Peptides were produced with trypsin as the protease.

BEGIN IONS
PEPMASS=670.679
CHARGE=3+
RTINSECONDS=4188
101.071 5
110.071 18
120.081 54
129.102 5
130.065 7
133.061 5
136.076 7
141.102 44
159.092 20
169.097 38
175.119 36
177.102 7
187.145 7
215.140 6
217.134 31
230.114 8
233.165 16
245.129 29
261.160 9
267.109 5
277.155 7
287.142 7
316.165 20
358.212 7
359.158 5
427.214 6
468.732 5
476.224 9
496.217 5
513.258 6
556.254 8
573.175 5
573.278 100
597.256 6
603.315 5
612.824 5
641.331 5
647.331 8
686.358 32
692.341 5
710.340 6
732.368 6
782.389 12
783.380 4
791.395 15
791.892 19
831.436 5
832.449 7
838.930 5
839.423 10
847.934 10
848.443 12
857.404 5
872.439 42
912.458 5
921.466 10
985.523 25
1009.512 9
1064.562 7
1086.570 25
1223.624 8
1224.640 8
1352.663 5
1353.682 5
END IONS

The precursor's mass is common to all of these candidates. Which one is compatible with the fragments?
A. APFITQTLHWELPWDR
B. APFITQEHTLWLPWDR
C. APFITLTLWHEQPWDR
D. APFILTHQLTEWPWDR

The peptide is APFITQEHTLWLPWDR (B).

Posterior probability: 99%
Fragment ions:
* 101.071 = imm. Q
* 110.071 = imm. H
* 120.081 = imm. F
* 141.102 = a2
* 159.092 = imm. W
* 169.097 = b2
* 175.119 = y1
* 187.145 = internal IT-CO
* 215.140 = internal IT
* 217.134 = internal PF-CO
* 230.114 = internal TQ
* 233.165 = internal FI-CO
* 245.129 = internal PF
* 261.160 = internal FI
* 267.109 = internal EH
* 287.142 = y4^2+
* 316.165 = b3
* 358.212 = internal PFI
* 359.158 = internal TQE
* 476.224 = y3
* 496.217 = internal TQEH
* 513.258 = b9^2+
* 556.254 = y4-NH3
* 573.278 = y4
* 603.315 = y9-H2O^2+
* 641.331 = b6-NH3
* 686.358 = y5
* 782.389 = y12-H2O^2+
* 791.395 = y12^2+
* 791.892 = y12^2+ iso1
* 838.930 = y13-H2O^2+
* 839.423 = y13-NH3^2+
* 847.934 = y13^2+
* 848.443 = y13^2+ iso1
* 872.439 = y6
* 912.458 = y14-H2O^2+
* 921.466 = y14^2+
* 985.523 = y7
* 1086.570 = y8
* 1223.624 = y9
* 1352.663 = y10